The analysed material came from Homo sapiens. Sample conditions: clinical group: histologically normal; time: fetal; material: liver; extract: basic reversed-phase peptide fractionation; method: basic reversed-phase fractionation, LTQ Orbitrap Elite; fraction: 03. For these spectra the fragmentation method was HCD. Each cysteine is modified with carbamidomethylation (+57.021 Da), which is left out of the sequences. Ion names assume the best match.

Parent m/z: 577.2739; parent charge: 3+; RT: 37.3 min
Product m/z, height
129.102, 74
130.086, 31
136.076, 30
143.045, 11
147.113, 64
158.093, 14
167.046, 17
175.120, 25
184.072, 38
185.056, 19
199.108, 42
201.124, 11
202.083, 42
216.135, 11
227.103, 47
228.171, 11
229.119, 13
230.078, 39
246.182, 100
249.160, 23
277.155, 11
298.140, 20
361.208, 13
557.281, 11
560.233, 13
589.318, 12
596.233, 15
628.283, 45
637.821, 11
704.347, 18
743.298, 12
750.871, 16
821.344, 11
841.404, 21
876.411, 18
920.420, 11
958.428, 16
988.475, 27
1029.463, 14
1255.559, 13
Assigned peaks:
* 129.102 = y1-H2O
* 130.086 = y1-NH3
* 147.113 = y1
* 199.108 = internal-PE-CO
* 201.124 = internal-DI-CO
* 202.083 = a2
* 216.135 = internal-SK
* 227.103 = internal-PE
* 228.171 = y2-H2O
* 229.119 = internal-DI
* 230.078 = b2
* 246.182 = y2
* 298.140 = internal-PEA
* 361.208 = y3
* 589.318 = y5
* 596.233 = b6-H2O
* 637.821 = y11(2+)
* 704.347 = y6
* 750.871 = y13(2+)
* 841.404 = y7
* 988.475 = y8
Proposed sequence: NDPEASKFHDIDDVK
Chance of being right: 99%
Lower-ranked matches: none
PTMs: none
Molecular formula: C74H112N20O28
Calculated monoisotopic mass: 1728.7955 Da
Error: +2.5 ppm
Backbone bonds with an ion: 9 of 14
From protein: Inorganic pyrophosphatase 2, mitochondrial (PPA2, Q9H2U2)
Residues whose order the peaks leave open: N1-D2, P3-E4, A5-K7, I11-D12